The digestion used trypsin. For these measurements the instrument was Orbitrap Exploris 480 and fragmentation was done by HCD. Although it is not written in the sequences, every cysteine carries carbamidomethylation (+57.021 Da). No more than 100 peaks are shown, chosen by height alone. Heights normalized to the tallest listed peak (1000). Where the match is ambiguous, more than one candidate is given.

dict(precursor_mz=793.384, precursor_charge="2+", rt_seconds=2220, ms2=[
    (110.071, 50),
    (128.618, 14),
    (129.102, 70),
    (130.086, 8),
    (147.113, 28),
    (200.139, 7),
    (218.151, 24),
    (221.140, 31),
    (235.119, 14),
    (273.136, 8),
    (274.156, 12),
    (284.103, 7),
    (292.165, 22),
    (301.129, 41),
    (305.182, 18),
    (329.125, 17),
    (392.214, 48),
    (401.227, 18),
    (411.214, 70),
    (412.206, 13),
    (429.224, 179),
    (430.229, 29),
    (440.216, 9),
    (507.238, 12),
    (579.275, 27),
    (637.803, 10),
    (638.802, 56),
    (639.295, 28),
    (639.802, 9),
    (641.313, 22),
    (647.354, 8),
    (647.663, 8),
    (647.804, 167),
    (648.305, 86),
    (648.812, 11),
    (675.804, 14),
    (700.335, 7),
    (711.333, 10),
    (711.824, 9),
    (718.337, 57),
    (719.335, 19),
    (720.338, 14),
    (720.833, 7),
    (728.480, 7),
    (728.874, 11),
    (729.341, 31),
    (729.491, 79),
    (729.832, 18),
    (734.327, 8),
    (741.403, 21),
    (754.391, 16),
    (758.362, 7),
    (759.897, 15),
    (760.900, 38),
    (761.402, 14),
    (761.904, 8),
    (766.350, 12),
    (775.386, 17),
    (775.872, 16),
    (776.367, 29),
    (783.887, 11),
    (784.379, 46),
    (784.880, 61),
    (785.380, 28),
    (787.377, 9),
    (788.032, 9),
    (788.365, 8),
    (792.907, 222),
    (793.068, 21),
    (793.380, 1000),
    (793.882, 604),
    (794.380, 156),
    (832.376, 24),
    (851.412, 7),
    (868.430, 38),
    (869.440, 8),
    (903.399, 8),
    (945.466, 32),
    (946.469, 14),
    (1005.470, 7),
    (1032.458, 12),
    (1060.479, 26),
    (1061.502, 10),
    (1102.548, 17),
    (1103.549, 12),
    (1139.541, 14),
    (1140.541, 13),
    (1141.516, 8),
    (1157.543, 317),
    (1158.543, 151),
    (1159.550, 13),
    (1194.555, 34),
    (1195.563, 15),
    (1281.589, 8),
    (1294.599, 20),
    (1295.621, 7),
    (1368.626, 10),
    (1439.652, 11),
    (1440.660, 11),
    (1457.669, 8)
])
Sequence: KYHPDLNPNDSSAK
How sure: almost certain
Molecular formula: C68H104N20O24
Share of listed intensity explained: 84%
Precursor neutral mass: 1584.753 Da
Annotated peaks: 147.113 -> y_1, 218.151 -> y_2, 305.182 -> y_3, 392.214 -> y_4, 507.238 -> y_5, 718.337 -> y_7, 832.376 -> y_8, 945.466 -> y_9, 1060.479 -> y_10, 1157.543 -> y_11, 579.275 -> y_11++, 1294.599 -> y_12, 647.804 -> y_12++, 1457.669 -> y_13, 729.341 -> y_13++, 292.165 -> b_2, 429.224 -> b_3, 641.313 -> b_5, 754.391 -> b_6, 868.430 -> b_7, 1194.555 -> b_10, 1281.589 -> b_11, 1368.626 -> b_12, 1439.652 -> b_13, 129.102 -> y_1-H2O, 130.086 -> y_1-NH3, 200.139 -> y_2-H2O, 700.335 -> y_7-H2O, 1139.541 -> y_11-H2O, 638.802 -> y_12-H2O++, 639.295 -> y_12-NH3++, 274.156 -> b_2-H2O, 411.214 -> b_3-H2O, 851.412 -> b_7-NH3, 1061.502 -> b_9-H2O, 675.804 -> b_12-H2O++, 711.333 -> b_13-H2O++, 711.824 -> b_13-NH3++, 401.227 -> a_3, 784.379 -> precursor-H2O++, 784.880 -> precursor-NH3++, 793.380 -> precursor++, 235.119 -> int HP, 273.136 -> int YH-CO, 301.129 -> int YH, 440.216 -> int PDLN, 110.071 -> Imm-H, 430.229 -> b_3 M+1, 639.802 -> y_12-NH3++ M+1, 648.305 -> y_12++ M+1, 648.812 -> y_12++ M+2, 719.335 -> y_7 M+1, 720.338 -> y_7 M+2, 785.380 -> precursor-NH3++ M+1, 793.882 -> precursor++ M+1, 794.380 -> precursor++ M+2, 869.440 -> b_7 M+1, 946.469 -> y_9 M+1, 1140.541 -> y_11-H2O M+1, 1158.543 -> y_11 M+1, 1159.550 -> y_11 M+2, 1195.563 -> b_10 M+1, 1440.660 -> b_13 M+1